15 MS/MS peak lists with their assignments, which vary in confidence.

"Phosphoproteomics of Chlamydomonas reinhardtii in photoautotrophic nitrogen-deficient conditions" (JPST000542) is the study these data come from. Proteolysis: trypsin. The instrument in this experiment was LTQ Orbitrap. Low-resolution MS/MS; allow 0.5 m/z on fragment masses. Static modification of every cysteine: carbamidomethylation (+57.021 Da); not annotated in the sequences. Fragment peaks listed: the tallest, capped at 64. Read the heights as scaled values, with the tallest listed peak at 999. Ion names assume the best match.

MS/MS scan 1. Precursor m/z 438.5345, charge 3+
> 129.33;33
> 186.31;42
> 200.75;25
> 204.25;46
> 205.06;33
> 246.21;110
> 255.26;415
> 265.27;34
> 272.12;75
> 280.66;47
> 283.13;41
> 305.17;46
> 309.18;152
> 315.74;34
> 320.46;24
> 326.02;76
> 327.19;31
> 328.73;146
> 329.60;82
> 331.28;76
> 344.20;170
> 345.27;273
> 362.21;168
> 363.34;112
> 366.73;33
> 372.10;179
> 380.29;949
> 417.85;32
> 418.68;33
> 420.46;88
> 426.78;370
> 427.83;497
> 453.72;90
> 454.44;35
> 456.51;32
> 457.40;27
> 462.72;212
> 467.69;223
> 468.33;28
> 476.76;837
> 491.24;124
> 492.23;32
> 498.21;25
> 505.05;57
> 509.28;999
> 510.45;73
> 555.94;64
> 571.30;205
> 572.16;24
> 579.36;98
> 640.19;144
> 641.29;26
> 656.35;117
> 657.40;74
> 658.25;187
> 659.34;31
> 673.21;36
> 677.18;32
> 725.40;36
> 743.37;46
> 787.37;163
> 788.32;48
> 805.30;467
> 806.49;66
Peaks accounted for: y2 +GK = 204.25, y3 +T = 305.17, y4 +G = 362.21, y5 +F = 509.28, y5++ = 255.26, y6 +F = 656.35, y6++ = 328.73, y7 +S = 743.37, y7++ = 372.10, b5 = 571.30, b6 +S = 658.25, b7 +F = 805.30, b8++ +F = 476.76, y4-H2O = 344.20, y4-NH3 = 345.27, y5-H2O = 491.24, y7-H2O = 725.40, b6-H3PO4++ = 280.66, b7-H2O = 787.37, b8-H3PO4++ = 427.83, b8-H2O++ = 467.69, y5 iso1 = 510.45, b5 iso1 = 572.16, b6 iso1 = 659.34, b7 iso1 = 806.49
Best candidate: KGT[Phospho]GFSFFGTGK (confidence 99%)
Elemental formula: C58H85N14O19P
Residues the ladder does not order: K1-F5, G11-K12

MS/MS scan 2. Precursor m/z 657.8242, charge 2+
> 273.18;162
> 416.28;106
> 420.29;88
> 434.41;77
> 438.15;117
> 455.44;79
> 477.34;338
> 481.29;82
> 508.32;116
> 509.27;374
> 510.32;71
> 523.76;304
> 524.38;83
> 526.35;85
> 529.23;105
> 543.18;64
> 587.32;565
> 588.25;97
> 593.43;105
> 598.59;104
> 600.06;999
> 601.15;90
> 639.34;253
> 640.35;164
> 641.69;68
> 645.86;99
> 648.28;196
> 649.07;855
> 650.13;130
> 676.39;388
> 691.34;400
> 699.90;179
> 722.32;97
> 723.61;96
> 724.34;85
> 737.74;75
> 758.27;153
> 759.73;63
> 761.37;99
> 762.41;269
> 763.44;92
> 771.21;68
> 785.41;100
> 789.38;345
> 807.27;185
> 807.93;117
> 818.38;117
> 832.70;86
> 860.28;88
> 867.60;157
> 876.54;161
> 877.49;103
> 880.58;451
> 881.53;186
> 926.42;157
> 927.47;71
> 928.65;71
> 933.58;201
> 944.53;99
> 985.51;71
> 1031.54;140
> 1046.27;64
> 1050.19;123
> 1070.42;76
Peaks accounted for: y6 = 676.39, y7 +L = 789.38, y8 +A = 860.28, y10 +GN = 1031.54, b5 = 455.44, b6 +A = 526.35, b7 +L = 639.34, b10 +TGF = 944.53, y3-H3PO4 = 273.18, y4-H3PO4 = 420.29, y5-H3PO4 = 477.34, y7-H3PO4 = 691.34, y7-H2O = 771.21, y8-H3PO4 = 762.41, y9-H3PO4 = 876.54, y10-H3PO4 = 933.58, y11-H3PO4++ = 523.76, b5-NH3 = 438.15, b6-H2O = 508.32, b6-NH3 = 509.27, b8-H2O = 722.32, b10-H2O = 926.42, b12-H3PO4 = 1070.42, precursor-H2O++ = 649.07, b6-NH3 iso1 = 510.32, y8-H3PO4 iso1 = 763.44, y9-H3PO4 iso1 = 877.49
Best candidate: IGLGNALTGFGS[Phospho]K (confidence 98%)
Elemental formula: C55H92N15O20P
Residues the ladder does not order: I1-L3, G4-N5, T8-F10, G11-K13

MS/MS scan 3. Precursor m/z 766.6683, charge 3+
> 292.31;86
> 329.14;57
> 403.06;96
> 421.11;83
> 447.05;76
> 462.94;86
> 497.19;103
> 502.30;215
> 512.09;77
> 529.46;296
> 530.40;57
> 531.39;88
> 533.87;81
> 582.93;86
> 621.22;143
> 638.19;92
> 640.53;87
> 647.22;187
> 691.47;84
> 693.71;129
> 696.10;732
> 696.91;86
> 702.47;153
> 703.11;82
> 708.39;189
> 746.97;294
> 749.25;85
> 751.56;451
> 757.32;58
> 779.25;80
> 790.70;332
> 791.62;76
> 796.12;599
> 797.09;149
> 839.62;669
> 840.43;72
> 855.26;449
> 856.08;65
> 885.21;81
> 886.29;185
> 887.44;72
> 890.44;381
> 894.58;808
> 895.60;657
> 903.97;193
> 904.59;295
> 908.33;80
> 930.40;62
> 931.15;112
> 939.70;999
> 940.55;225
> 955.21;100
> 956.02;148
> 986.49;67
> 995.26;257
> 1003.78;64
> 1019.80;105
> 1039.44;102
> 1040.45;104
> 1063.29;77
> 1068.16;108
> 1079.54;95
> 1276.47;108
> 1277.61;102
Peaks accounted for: y4 = 502.30, y8 = 894.58, y9++ +K = 512.09, y11++ +AA = 582.93, y13++ +PE = 696.10, y15++ +AE = 796.12, y16++ +S = 839.62, y17++ +E = 903.97, y18++ +A = 939.70, y19++ +E = 1003.78, y20++ +A = 1039.44, y21++ +G = 1068.16, b3 +YGA = 292.31, b4 +E = 421.11, b6 +AE = 621.22, b7 +S = 708.39, b9 +AE = 908.33, b13 = 1276.47, b14++ +K = 703.11, b15++ +P = 751.56, y9-H3PO4++ = 462.94, y11-H3PO4++ = 533.87, y15-H3PO4++ = 746.97, y16-H3PO4++ = 790.70, y17-H3PO4++ = 855.26, y18-H2O++ = 930.40, y19-H3PO4++ = 955.21, y12++ or y13-H3PO4++ = 647.22, y20+++ or b14-H2O++ = 693.71, b13 iso1 = 1277.61
Best candidate: YGAEAESAEPEAAKPGAS[Phospho]PTER (confidence 99%)
Elemental formula: C93H145N26O40P
Residues the ladder does not order: A8-E9, P10-E11, G16-S18, P19-R22

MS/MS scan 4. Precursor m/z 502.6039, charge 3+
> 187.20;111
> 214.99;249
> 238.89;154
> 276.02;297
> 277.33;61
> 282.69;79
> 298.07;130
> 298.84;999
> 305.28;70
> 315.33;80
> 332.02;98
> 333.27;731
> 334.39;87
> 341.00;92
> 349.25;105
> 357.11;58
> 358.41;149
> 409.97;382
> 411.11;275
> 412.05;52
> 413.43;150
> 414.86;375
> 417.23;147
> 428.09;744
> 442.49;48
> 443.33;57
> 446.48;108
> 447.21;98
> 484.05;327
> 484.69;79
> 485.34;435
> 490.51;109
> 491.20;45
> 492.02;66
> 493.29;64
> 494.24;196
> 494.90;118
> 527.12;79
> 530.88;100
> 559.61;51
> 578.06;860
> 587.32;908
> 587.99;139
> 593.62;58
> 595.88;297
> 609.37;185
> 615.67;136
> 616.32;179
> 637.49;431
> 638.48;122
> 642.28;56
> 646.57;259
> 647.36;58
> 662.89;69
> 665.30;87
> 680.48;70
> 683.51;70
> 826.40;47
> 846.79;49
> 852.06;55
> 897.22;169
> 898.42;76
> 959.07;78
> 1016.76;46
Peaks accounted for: y2 +TR = 276.02, y3 +G = 333.27, y5 +YL = 609.37, y5++ = 305.28, y6 +A = 680.48, y13++ = 646.57, b2 +DV = 214.99, b7 = 642.28, b8++ +A = 357.11, b9 +L = 826.40, b9++ = 413.43, b10 +A = 897.22, b11++ +Y = 530.88, b12++ +L = 587.32, b13++ +G = 616.32, y13-H2O++ = 637.49, b10 iso1 = 898.42
Best candidate: DVADAAVALAYLGTR (confidence 99%)
Elemental formula: C66H108N18O22
Residues the ladder does not order: D1-V2, A3-V7, T14-R15

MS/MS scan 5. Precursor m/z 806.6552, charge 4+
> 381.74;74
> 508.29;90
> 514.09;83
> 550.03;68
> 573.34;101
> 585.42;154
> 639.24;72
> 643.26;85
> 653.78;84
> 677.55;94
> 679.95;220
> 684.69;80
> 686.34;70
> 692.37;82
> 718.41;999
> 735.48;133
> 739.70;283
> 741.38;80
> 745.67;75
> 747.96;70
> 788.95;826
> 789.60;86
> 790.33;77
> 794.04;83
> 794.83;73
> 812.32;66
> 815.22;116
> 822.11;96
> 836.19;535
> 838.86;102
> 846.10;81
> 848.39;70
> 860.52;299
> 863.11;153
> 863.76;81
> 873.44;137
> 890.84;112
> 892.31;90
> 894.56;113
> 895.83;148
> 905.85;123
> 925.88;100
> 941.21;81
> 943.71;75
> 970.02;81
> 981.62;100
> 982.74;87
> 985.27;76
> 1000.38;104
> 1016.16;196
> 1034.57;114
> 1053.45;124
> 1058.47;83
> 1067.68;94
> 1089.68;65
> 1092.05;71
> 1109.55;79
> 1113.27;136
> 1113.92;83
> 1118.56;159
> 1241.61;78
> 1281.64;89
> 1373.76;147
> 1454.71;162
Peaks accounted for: y4 = 508.29, y6 +PL = 718.41, y8 +AA = 860.52, y14 = 1373.76, y18++ = 873.44, y23++ = 1058.47, b11 = 894.56, b12 +S = 981.62, b14 +AG = 1109.55, b20++ = 790.33, b22++ +EA = 890.84, y8-H3PO4++ = 381.74, y12-H3PO4 = 1089.68, y21-H2O++ = 985.27, y25-H2O++ = 1113.27, b9-H2O = 692.37, b13-H2O = 1034.57, b21-H2O++ = 846.10
Best candidate: AAPVASAAAAISAGGAAVATEAAADGQAAAAPLPS[Phospho]PK (confidence 90%)
Elemental formula: C135H224N39O50P
Residues the ladder does not order: A1-I11, A13-G14, G15-A19, E21-A22, A24-A29, P32-L33, P34-K37

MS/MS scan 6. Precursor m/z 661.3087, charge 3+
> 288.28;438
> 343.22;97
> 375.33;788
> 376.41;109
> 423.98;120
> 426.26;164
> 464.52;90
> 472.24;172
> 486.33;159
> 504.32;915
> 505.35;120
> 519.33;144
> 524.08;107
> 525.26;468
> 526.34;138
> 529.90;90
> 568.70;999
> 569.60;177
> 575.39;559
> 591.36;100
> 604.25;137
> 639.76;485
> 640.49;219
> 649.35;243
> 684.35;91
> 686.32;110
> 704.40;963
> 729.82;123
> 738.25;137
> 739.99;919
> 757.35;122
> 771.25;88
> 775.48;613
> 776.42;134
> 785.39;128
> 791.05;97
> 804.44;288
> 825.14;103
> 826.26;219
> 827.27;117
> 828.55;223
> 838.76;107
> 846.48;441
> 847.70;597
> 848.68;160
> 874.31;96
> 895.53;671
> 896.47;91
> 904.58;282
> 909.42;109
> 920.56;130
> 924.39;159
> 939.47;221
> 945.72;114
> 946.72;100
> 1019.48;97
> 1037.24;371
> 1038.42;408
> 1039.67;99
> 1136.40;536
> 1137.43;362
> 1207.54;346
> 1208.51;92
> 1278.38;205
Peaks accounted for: y2 +LR = 288.28, y3 +S = 375.33, y4 +E = 504.32, y5 +A = 575.39, y6 +E = 704.40, y7 +A = 775.48, y8 +A = 846.48, y8++ = 423.98, y10++ +LV = 529.90, y14++ = 729.82, y17++ +S[Phospho]DV = 920.56, b5 = 524.08, b7 +VD = 738.25, b9 +DA = 924.39, b10++ +L = 519.33, b11 +V = 1136.40, b11++ = 568.70, b12 +A = 1207.54, b12++ = 604.25, b13++ +A = 639.76, b15++ +EA = 739.99, b16++ +E = 804.44, b17++ +S = 847.70, b18++ +L = 904.58, y4-H2O = 486.33, b5-H3PO4 = 426.26, b6-H3PO4 = 525.26, b10-H3PO4 = 939.47, b10-H2O = 1019.48, b18-H2O++ = 895.53, y3 iso1 = 376.41, y4 iso1 = 505.35, b6-H3PO4 iso1 = 526.34, y7 iso1 = 776.42, b11 iso1 = 1137.43, b12 iso1 = 1208.51
Best candidate: AAS[Phospho]DVVDDALVAAEAESLR (confidence 99%)
Elemental formula: C79H133N22O35P
Residues the ladder does not order: S3-V5, V6-D7, D8-A9

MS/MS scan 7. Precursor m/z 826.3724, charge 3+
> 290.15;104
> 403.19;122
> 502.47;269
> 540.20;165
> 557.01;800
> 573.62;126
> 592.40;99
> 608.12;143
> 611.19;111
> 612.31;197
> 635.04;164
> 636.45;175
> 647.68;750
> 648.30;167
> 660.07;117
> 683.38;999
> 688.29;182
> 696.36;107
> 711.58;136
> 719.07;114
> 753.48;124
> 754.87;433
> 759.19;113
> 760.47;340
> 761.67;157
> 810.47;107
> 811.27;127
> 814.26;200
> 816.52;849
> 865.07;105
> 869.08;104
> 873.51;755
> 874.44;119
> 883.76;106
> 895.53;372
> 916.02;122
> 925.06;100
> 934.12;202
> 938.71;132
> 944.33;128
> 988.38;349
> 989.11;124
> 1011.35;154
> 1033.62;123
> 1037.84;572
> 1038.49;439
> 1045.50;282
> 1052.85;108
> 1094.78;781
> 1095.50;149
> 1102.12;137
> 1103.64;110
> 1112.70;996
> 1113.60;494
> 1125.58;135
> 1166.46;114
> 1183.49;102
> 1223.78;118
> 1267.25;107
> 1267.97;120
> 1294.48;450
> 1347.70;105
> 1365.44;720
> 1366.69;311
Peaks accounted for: y2 +DR = 290.15, y3 +L = 403.19, y4 +V = 502.47, y5 +A = 573.62, y6 +D = 688.29, y8 +GA = 816.52, y9 +G = 873.51, y12 +PAA = 1112.70, y12++ = 557.01, y13 +A = 1183.49, y13++ = 592.40, b13 = 1038.49, b14 +G = 1095.50, b16++ +GA = 612.31, b17 +A = 1294.48, b17++ = 647.68, b18 +A = 1365.44, b18++ = 683.38, b24++ = 895.53, b26++ +DA = 988.38, b27++ +V = 1037.84, b28++ +L = 1094.78, b16-H3PO4 = 1125.58, b23-H3PO4++ = 811.27, b28-H3PO4++ = 1045.50, y9 iso1 = 874.44, y12 iso1 = 1113.60
Best candidate: AAAGAAAAS[Phospho]GGSDGGAAAPAAGGADAVLDR (confidence 80%); alternatively AAAGAAAASGGS[Phospho]DGGAAAPAAGGADAVLDR (confidence 20%)
The fragments leave the site open.

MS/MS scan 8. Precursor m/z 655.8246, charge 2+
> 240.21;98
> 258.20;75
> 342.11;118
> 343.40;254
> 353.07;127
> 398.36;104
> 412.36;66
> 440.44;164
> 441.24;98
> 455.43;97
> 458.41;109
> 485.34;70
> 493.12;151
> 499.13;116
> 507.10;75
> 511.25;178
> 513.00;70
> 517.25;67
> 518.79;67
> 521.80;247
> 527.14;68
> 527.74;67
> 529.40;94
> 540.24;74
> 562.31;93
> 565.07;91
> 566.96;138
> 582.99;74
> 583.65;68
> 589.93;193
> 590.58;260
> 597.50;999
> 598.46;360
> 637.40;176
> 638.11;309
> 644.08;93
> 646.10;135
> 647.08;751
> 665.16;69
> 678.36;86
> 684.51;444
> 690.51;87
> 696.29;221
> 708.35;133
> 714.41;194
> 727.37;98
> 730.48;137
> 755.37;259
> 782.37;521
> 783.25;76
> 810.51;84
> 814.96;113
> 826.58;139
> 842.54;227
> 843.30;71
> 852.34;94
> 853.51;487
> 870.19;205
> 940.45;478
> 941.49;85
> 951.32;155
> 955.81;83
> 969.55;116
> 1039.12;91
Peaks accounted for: y2 +S[Phospho]R = 342.11, y4 +VV = 540.24, y5 +G = 597.50, y7 +GQ = 782.37, y8 +A = 853.51, y9 +S = 940.45, y10++ +L = 527.14, b3 +GLS = 258.20, b5 +LS = 458.41, b6 +A = 529.40, b8 +GQ = 714.41, b11 +GVV = 969.55, y6-NH3 = 708.35, y7-H3PO4 = 684.51, y8-H3PO4 = 755.37, y9-H3PO4 = 842.54, b3-H2O = 240.21, b6-H2O = 511.25, b8-H2O = 696.29, b10-H2O = 852.34, precursor-H2O++ = 647.08, y5 iso1 = 598.46, y7 iso1 = 783.25, y9 iso1 = 941.49
Best candidate: GLSLSAGQGVVS[Phospho]R (confidence 99%)
Elemental formula: C51H92N17O21P
Residues the ladder does not order: G1-S3, G7-Q8, S12-R13

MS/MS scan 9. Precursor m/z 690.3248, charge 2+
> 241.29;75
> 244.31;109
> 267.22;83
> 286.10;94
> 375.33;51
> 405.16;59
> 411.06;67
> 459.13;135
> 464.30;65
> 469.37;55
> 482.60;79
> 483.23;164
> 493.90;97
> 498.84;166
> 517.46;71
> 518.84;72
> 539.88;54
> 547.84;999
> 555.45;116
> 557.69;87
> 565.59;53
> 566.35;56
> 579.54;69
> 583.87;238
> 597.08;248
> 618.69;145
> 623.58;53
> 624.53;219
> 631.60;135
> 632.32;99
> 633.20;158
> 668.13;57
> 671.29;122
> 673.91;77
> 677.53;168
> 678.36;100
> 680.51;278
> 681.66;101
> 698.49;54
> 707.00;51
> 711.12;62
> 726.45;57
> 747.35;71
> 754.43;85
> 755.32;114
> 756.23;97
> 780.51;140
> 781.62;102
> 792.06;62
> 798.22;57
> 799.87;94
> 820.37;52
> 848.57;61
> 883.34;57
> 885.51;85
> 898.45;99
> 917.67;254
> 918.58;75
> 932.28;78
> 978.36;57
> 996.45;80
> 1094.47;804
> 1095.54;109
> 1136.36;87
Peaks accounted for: y2 +PK = 244.31, y8 = 898.45, y10 +PV = 1094.47, y10++ = 547.84, b3 +TAI = 286.10, b7 = 726.45, b11 = 1136.36, y5-H2O = 469.37, y10-H3PO4 = 996.45, y11-H3PO4++ = 555.45, b5-H2O = 464.30, b6-H2O = 579.54, a7 = 698.49, y10 iso1 = 1095.54
Best candidate: TAIPVDES[Phospho]ATAPK (confidence 75%); alternatively TAIPVDESAT[Phospho]APK (confidence 20%)
The fragments leave the site open.

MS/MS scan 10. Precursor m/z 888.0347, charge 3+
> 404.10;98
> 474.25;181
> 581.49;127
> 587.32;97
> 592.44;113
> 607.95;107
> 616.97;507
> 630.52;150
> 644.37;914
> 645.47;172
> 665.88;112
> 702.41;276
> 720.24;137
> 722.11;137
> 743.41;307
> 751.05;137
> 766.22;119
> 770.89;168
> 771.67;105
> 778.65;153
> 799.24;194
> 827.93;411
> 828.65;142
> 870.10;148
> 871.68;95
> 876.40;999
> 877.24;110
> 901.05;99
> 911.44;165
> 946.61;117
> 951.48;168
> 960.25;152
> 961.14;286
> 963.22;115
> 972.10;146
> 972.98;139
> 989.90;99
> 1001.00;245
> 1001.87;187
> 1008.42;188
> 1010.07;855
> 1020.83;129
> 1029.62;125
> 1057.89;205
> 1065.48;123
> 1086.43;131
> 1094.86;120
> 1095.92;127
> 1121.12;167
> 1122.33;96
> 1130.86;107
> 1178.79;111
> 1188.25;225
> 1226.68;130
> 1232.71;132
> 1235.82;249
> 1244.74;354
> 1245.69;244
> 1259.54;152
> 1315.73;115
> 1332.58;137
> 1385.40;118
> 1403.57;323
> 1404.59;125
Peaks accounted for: y4 = 474.25, y5 +L = 587.32, y6 +G = 644.37, y7 +V = 743.41, y11 = 1259.54, y12++ +A = 665.88, y14++ +PL = 770.89, y16++ +GG = 827.93, y17++ +S = 871.68, y20++ +GSG = 972.10, y21++ +D = 1029.62, y22++ +G = 1057.89, b5 = 404.10, b9 = 720.24, b14 = 1065.48, b17 +GPL = 1332.58, b18 +A = 1403.57, b18++ = 702.41, b22++ = 960.25, b23++ +V = 1010.07, b25++ +GL = 1094.86, b28++ +DAL = 1244.74, y12-H3PO4++ = 616.97, b22-H3PO4++ = 911.44, b22-H2O++ = 951.48, b23-H3PO4++ = 961.14, b23-H2O++ = 1001.00, b13 or y9-NH3 = 1008.42, y6 iso1 = 645.47, b18 iso1 = 1404.59
Best candidate: SGSGDGSGDGSGSGGPLASM[Oxidation]S[Phospho]DVGLDALR (confidence 60%); alternatively SGSGDGSGDGSGSGGPLAS[Phospho]M[Oxidation]SDVGLDALR (confidence 40%)
The fragments leave the site open.

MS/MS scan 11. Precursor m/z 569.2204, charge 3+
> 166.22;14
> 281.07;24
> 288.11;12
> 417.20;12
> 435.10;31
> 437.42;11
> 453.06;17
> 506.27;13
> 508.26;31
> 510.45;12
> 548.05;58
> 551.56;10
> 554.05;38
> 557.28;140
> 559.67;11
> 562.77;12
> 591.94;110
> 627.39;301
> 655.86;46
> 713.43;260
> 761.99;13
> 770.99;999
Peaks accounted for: y2 +DF = 281.07, b9++ = 591.94, b10++ +A = 627.39, b11++ +G = 655.86, b12++ +D = 713.43, b13++ +D = 770.99, y4-H2O = 435.10
Best candidate: RDS[Phospho]PPRDDYAGDDF (confidence 75%); alternatively RDSPPRDDY[Phospho]AGDDF (confidence 10%)
The fragments leave the site open.

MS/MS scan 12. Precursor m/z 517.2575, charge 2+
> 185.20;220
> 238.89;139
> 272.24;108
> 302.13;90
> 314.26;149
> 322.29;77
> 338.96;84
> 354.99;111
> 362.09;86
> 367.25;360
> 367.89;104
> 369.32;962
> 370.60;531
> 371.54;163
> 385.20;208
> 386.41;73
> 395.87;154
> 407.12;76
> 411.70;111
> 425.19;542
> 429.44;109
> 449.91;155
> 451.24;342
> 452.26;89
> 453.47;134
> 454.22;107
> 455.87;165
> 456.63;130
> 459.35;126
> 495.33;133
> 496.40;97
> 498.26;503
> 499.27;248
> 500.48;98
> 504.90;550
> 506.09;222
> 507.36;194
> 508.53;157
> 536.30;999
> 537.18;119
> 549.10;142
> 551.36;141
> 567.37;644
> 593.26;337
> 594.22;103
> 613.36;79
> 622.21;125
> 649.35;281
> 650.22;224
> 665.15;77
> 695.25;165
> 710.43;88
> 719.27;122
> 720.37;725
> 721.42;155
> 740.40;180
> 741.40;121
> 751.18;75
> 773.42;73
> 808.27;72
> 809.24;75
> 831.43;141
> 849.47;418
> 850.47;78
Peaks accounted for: y2 +PR = 272.24, y3 +P = 369.32, y4 +S[Phospho] = 536.30, y5 +L = 649.35, y6 +A = 720.37, y7 +E = 849.47, y7++ = 425.19, b2 +AL = 185.20, b3 +E = 314.26, b4 +A = 385.20, b5 +L = 498.26, y5-H3PO4 = 551.36, b4-H2O = 367.25, b6-H3PO4 = 567.37, y7-H2O or a8 = 831.43, y4 iso1 = 537.18, y6 iso1 = 721.42, y7 iso1 = 850.47
Best candidate: ALEALS[Phospho]PPR (confidence 99%)
Elemental formula: C42H73N12O16P
Residues the ladder does not order: A1-L2, P8-R9

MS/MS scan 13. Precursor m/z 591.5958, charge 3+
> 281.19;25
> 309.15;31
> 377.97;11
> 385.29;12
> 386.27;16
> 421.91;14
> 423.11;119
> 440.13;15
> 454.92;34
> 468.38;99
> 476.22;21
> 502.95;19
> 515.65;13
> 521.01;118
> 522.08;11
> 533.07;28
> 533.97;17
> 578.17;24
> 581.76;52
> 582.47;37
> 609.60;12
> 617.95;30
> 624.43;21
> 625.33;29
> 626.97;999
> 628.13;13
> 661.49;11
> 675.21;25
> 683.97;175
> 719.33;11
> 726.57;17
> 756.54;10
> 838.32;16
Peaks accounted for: y10++ = 468.38, y12++ +GY = 578.17, y13++ +P = 626.97, y14++ +N = 683.97, b5 = 521.01, b7 +PG = 675.21, b4-H3PO4 = 309.15, b5-H3PO4 = 423.11, b13-H3PO4++ = 533.07, b5 iso1 = 522.08
Best candidate: [Gln->pyro-Glu]-QGS[Phospho]ANPGYGGGGPVNLHK (confidence 90%)
Elemental formula: C73H110N23O27P
Residues the ladder does not order: Q1-A4, G9-K18

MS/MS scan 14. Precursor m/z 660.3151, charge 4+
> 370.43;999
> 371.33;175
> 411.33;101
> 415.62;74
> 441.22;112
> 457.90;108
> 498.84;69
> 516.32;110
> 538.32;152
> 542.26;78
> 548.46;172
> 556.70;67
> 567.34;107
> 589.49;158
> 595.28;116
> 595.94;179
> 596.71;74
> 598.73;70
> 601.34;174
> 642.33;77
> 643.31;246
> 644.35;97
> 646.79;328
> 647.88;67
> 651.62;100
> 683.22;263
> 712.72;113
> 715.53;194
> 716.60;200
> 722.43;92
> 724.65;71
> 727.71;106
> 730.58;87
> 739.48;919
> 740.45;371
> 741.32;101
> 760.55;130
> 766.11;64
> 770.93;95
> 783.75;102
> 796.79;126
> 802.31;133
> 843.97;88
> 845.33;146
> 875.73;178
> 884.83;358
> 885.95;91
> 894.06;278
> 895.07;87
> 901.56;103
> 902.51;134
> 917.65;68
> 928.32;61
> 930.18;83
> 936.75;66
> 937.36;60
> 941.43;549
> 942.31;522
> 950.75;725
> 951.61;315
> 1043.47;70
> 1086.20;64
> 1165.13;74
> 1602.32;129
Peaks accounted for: y6 = 642.33, y7 +P = 739.48, y11++ = 598.73, b13++ = 802.31, b12-H2O++ = 712.72, y7++ or b6++ = 370.43, b16-H3PO4++ or b8-H3PO4 = 901.56, b16-H2O++ or y17-H2O++ = 941.43, y17++ or b16++ = 950.75, y7 iso1 = 740.45
Best candidate: NCAT[Phospho]VLFLDNVDCPVTPLVGTPR (confidence 85%)
Elemental formula: C111H181N30O38PS2
Residues the ladder does not order: N1-D12, P14-T16, L18-R23

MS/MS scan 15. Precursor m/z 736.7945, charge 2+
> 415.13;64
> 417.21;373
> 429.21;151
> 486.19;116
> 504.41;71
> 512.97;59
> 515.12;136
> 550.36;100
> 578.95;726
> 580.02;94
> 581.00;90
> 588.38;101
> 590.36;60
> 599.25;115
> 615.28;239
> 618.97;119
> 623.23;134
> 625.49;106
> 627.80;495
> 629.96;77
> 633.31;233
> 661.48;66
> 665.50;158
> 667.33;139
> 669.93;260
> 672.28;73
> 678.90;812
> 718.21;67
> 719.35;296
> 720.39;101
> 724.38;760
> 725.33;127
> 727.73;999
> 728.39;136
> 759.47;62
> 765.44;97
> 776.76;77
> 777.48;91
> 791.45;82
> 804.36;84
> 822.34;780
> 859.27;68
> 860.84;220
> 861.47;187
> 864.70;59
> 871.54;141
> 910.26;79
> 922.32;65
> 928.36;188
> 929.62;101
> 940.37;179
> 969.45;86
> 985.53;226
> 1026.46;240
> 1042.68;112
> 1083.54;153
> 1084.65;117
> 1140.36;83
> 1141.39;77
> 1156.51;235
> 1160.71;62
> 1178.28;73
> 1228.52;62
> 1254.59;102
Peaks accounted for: y5 = 515.12, y7 +SY = 765.44, y8 +G = 822.34, y9 +F = 969.45, y10 +G = 1026.46, y11 +G = 1083.54, y12 +G = 1140.36, y13++ +G = 599.25, y14 +G = 1254.59, y14++ = 627.80, b7 = 504.41, y5-H3PO4 = 417.21, y7-H3PO4 = 667.33, y8-H3PO4 = 724.38, y8-H2O = 804.36, y9-H3PO4 = 871.54, y10-H3PO4 = 928.36, y11-H3PO4 = 985.53, y12-H3PO4 = 1042.68, y13-H2O++ = 590.36, y14-H3PO4 = 1156.51, y14-H3PO4++ = 578.95, b6-H2O = 429.21, b7-H2O = 486.19, b8-H2O = 633.31, b10-H2O = 777.48, b11-H2O = 940.37, b15-H3PO4 = 1228.52, precursor-H2O++ = 727.73, y8-H3PO4 iso1 = 725.33, y11 iso1 = 1084.65
Best candidate: AFGGGGGFGSYGS[Phospho]GSK (confidence 50%); alternatively AFGGGGGFGSYGSGS[Phospho]K (confidence 45%)
The fragments leave the site open.